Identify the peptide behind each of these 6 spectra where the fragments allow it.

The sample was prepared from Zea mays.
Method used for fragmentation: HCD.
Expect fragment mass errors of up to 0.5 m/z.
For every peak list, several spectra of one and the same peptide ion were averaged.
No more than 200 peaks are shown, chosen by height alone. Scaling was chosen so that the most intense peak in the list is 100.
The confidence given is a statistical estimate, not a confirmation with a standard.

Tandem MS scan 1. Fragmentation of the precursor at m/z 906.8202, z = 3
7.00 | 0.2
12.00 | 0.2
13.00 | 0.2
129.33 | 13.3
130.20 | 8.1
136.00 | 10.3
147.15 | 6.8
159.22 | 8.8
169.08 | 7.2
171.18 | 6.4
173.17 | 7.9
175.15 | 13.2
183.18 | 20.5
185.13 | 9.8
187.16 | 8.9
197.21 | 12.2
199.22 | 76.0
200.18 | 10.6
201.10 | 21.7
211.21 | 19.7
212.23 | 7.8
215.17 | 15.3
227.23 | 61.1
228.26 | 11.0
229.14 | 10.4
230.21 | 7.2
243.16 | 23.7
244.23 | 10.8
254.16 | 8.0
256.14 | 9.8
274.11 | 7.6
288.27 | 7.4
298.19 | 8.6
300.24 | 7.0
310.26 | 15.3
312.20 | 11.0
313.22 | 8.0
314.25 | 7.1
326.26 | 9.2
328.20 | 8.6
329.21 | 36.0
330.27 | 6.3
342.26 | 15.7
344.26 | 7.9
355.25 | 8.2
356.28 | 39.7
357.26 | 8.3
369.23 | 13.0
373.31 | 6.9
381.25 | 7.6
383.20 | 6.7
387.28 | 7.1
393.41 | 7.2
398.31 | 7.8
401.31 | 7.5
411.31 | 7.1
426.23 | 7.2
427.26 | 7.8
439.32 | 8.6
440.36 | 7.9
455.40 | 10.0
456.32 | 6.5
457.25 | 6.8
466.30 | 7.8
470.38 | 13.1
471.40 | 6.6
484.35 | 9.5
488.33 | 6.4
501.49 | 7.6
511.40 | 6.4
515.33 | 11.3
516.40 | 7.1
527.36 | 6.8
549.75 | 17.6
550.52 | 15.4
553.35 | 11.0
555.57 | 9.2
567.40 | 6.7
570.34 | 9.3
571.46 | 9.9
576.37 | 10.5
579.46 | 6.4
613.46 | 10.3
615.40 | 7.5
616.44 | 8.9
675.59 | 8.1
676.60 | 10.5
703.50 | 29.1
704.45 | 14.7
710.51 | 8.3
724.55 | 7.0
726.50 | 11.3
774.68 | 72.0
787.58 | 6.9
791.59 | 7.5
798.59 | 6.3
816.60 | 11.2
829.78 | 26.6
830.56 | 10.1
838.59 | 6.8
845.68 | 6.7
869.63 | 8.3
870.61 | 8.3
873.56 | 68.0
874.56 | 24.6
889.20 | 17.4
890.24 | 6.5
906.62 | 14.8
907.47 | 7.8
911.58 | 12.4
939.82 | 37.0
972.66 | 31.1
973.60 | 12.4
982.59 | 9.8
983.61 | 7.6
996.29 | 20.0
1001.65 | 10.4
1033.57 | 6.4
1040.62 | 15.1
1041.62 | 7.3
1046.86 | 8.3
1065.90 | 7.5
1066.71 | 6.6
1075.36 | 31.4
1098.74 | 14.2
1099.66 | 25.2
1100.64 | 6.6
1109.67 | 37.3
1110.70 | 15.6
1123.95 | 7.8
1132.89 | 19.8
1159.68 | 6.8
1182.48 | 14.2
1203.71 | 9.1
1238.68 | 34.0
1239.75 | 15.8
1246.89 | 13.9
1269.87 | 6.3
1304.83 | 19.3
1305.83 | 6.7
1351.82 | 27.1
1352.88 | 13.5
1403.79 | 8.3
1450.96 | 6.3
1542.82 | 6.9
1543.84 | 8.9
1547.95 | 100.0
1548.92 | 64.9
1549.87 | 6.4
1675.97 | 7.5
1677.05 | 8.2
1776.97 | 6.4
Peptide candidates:
1. ILEVDGTLTTQPVLEHVGISTWPGR	99%
Labelled peaks: [(159.22, "W immonium"), (175.15, "y1"), (199.22, "a2"), (215.17, "y2-NH3"), (227.23, "b2"), (312.20, "y3-NH3"), (329.21, "y3"), (356.28, "b3"), (357.26, "b3 isotope"), (455.40, "b4"), (515.33, "y4"), (555.57, "y10++"), (570.34, "b5"), (616.44, "y5"), (675.59, "b13-H2O++"), (676.60, "y12++"), (703.50, "y6"), (704.45, "y6 isotope"), (710.51, "b7-H2O"), (774.68, "y14++"), (798.59, "y7-H2O"), (816.60, "y7"), (838.59, "y15++"), (873.56, "y8"), (874.56, "y8 isotope"), (889.20, "y16++"), (939.82, "y17++"), (972.66, "y9"), (973.60, "y9 isotope"), (996.29, "y18++"), (1046.86, "y19++"), (1075.36, "y20++"), (1109.67, "y10"), (1110.70, "y10 isotope"), (1132.89, "y21++"), (1182.48, "y22++"), (1238.68, "y11"), (1239.75, "y11 isotope"), (1246.89, "y23++"), (1351.82, "y12"), (1352.88, "y12 isotope"), (1450.96, "y13"), (1547.95, "y14"), (1548.92, "y14 isotope"), (1675.97, "y15"), (1677.05, "y15 isotope"), (1776.97, "y16")]

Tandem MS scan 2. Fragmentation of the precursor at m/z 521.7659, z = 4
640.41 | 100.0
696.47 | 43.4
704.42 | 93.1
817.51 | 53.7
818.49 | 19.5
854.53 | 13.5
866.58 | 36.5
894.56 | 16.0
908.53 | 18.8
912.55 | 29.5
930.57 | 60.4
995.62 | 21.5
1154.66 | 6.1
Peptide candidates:
1. FVVHNVSELELLMM[Oxidation]HNR	60%
2. FVVHNVSELELLM[Oxidation]MHNR	25%
Same sequence; the site is what is uncertain.
Labelled peaks (first sequence): [(696.47, "b6"), (704.42, "y5"), (817.51, "y6"), (818.49, "y6 isotope"), (894.56, "b8-H2O"), (912.55, "b8"), (930.57, "y7"), (1154.66, "b10")]

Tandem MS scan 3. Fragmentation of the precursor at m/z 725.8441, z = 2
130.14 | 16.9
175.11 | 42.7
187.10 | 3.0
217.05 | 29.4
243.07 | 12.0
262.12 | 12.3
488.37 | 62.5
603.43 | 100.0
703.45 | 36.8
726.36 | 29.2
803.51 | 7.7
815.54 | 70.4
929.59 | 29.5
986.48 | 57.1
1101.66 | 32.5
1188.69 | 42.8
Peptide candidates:
1. FDSDGNLVDAEIR	99%
Labelled peaks: [(175.11, "y1"), (488.37, "y4"), (603.43, "y5"), (815.54, "y7"), (929.59, "y8"), (986.48, "y9"), (1101.66, "y10"), (1188.69, "y11")]

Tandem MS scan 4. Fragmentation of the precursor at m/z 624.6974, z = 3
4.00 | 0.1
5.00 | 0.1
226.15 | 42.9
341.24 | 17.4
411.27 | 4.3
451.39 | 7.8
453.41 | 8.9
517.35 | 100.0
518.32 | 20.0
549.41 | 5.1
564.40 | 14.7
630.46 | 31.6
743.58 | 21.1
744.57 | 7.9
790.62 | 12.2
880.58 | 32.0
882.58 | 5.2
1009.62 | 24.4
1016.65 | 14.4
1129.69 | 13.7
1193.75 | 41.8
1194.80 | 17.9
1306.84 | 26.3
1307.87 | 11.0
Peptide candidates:
1. ILNPQIAIEHILPC[Carbamidomethyl]IK	99%
Labelled peaks: [(341.24, "b3"), (517.35, "y4"), (518.32, "y4 isotope"), (630.46, "y5"), (743.58, "y6"), (744.57, "y6 isotope"), (880.58, "y7"), (1009.62, "y8"), (1129.69, "b10"), (1193.75, "y10"), (1194.80, "y10 isotope"), (1306.84, "y11"), (1307.87, "y11 isotope")]

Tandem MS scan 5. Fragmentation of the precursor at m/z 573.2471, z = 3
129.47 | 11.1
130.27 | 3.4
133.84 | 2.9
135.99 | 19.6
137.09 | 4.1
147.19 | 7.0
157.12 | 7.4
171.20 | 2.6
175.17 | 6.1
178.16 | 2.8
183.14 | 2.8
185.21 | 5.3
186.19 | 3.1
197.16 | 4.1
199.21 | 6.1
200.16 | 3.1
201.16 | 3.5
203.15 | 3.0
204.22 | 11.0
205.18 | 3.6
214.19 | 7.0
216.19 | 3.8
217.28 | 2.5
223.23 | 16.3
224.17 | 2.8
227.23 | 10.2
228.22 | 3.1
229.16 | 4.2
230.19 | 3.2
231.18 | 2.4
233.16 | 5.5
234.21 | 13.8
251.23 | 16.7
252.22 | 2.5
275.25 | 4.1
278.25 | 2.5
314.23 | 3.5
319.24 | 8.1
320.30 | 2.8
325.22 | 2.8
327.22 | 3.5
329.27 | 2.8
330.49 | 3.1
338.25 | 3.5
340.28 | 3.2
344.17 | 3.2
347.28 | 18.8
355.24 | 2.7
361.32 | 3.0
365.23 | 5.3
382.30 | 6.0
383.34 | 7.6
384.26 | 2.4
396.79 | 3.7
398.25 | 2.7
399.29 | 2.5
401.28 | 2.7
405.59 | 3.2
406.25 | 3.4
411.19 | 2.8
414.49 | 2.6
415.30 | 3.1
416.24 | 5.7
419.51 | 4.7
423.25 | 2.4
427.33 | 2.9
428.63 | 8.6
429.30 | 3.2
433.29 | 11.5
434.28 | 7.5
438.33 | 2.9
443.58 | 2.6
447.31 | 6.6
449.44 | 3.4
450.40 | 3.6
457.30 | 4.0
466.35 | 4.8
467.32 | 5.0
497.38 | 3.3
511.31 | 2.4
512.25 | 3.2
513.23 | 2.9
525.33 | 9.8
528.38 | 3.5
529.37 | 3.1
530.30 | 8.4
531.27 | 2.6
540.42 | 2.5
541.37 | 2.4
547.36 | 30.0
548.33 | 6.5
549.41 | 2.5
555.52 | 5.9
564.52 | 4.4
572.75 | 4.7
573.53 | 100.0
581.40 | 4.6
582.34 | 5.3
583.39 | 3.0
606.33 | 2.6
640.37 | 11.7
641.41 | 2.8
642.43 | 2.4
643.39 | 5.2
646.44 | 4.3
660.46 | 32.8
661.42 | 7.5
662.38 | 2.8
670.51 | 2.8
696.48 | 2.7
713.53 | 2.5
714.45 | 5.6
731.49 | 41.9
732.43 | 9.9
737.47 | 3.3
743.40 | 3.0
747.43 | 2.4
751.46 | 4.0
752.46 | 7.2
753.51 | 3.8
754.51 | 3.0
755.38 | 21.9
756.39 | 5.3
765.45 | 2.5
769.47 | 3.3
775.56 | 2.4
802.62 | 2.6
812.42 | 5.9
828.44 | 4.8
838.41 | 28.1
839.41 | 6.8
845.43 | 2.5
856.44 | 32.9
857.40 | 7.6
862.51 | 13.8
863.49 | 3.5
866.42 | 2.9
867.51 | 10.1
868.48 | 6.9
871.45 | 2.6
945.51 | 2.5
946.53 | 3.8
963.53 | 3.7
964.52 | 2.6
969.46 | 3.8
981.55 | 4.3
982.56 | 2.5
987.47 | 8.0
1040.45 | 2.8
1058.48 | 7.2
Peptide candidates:
1. HIGGC[Carbamidomethyl]DDTMALNNDGK	99%
Labelled peaks: [(147.19, "y1"), (204.22, "y2"), (223.23, "a2"), (251.23, "b2"), (319.24, "y3"), (347.28, "b4-H2O"), (365.23, "b4"), (415.30, "y4-H2O"), (416.24, "y4-NH3"), (433.29, "y4"), (525.33, "b5"), (547.36, "y5"), (548.33, "y5 isotope"), (640.37, "b6"), (641.41, "b6 isotope"), (660.46, "y6"), (661.42, "y6 isotope"), (714.45, "y7-NH3"), (731.49, "y7"), (732.43, "y7 isotope"), (755.38, "b7"), (756.39, "b7 isotope"), (838.41, "b8-H2O"), (839.41, "b8-H2O isotope"), (856.44, "b8"), (857.40, "b8 isotope"), (862.51, "y8"), (863.49, "y8 isotope"), (963.53, "y9"), (964.52, "y9 isotope"), (969.46, "b9-H2O"), (987.47, "b9"), (1040.45, "b10-H2O"), (1058.48, "b10")]

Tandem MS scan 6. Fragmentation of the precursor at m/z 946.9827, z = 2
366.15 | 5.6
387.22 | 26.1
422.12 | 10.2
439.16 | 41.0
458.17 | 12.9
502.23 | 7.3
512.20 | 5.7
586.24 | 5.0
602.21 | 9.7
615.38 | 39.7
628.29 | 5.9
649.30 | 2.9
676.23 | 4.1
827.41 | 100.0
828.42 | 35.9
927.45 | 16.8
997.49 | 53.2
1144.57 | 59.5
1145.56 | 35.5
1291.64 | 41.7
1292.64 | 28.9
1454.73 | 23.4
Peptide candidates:
1. FYQYFFAVPDIDVIR	99%
Labelled peaks: [(387.22, "y3"), (422.12, "b3-NH3"), (439.16, "b3"), (502.23, "y4"), (602.21, "b4"), (615.38, "y5"), (827.41, "y7"), (828.42, "y7 isotope"), (997.49, "y9"), (1144.57, "y10"), (1145.56, "y10 isotope"), (1291.64, "y11"), (1292.64, "y11 isotope"), (1454.73, "y12")]